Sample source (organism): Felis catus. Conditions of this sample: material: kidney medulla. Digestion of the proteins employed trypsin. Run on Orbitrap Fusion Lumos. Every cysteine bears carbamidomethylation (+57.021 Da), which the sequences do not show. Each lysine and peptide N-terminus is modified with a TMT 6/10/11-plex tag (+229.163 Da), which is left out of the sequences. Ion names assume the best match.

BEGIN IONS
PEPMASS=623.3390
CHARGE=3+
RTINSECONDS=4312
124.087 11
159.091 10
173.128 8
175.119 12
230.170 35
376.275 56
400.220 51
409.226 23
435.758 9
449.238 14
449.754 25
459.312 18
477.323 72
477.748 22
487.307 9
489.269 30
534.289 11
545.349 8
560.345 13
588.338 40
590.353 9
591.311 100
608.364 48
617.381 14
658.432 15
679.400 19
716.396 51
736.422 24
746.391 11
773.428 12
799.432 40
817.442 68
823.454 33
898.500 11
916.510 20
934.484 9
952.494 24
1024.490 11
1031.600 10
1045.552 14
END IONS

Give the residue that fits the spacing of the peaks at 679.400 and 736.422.
The residue mass of glycine (G) is 57.021, which matches the gap of 57.022.

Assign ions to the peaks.
230.170 tag ion
376.275 y1
459.312 y2-H2O
477.323 y2
489.269 b2
560.345 a3
588.338 b3
590.353 y3-H2O
608.364 y3
679.400 y4
716.396 b4
736.422 y5
799.432 b5-H2O
817.442 b5
823.454 y6
898.500 b6-H2O
916.510 b6
934.484 y7-H2O
952.494 y7
1045.552 b7

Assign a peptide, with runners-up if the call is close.
VCVQTVESGAMTK
Match probability: 0.99

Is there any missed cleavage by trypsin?
No missed sites.

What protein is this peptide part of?
Isocitrate dehydrogenase [NADP] (IDH2, A0ABI7YM89), residues 401 to 413.

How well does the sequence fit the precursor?
We calculate m/z 623.3389, so the error is +0.1 ppm.

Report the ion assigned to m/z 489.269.
mz=489.269; ion=b2; description=the first 2 residues (VC), charge 1+